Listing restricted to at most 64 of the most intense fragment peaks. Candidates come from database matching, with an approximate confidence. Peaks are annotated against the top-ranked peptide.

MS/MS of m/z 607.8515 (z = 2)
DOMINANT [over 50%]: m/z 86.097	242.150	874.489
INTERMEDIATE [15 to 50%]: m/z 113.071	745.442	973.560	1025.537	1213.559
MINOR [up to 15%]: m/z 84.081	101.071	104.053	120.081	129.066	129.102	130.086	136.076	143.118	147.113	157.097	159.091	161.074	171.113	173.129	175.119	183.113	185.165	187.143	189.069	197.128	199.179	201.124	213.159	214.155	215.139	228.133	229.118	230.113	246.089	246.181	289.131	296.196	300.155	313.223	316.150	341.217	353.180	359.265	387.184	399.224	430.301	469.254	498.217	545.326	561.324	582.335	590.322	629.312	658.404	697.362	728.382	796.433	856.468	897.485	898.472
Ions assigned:
mz,ion
86.097,imm(L/I)
242.150,b3
874.489,y8
973.560,y9
745.442,y7
185.165,int IV-CO
129.102,y1-H2O
201.124,int SL
229.118,int VE
147.113,y1
313.223,a4
430.301,y4
545.326,y5
856.468,y8-H2O
130.086,y1-NH3
359.265,y3
658.404,y6
246.181,y2
213.159,int IV
101.071,a2
341.217,b4
214.155,a3
143.118,int GI-CO
84.081,imm(K-NH3)
300.155,int LDA
129.066,b2
173.129,int SL-CO
387.184,int SLDA
171.113,int GI
399.224,int GIVE
183.113,int SL-H2O
316.150,int VES
Potential peptides:
#1 AGIVESLDALVK (confident, 99%)
Modified residues: none | Formula: C54H95N13O18 | Theoretical neutral mass: 1213.6918 Da | Precursor mass error: -2.8 ppm | Share of listed intensity explained: 67% | Cleavages seen: 10 of 11 | Measured neutral mass: 1213.688 Da | Order not shown by the fragments: A1-G2

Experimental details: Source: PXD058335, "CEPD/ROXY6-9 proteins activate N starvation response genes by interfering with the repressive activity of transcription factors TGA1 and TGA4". Sample origin: Arabidopsis thaliana. Experimental condition: strain: Col-0; material: root; treatment: biotin 150 µM, 1 h; extract: streptavidin pull-down of biotinylated proteins. Proteins were cut into peptides with trypsin. These spectra were measured on Q Exactive HF. Fragment peaks have been charge-reduced to 1+ wherever their charge could be determined.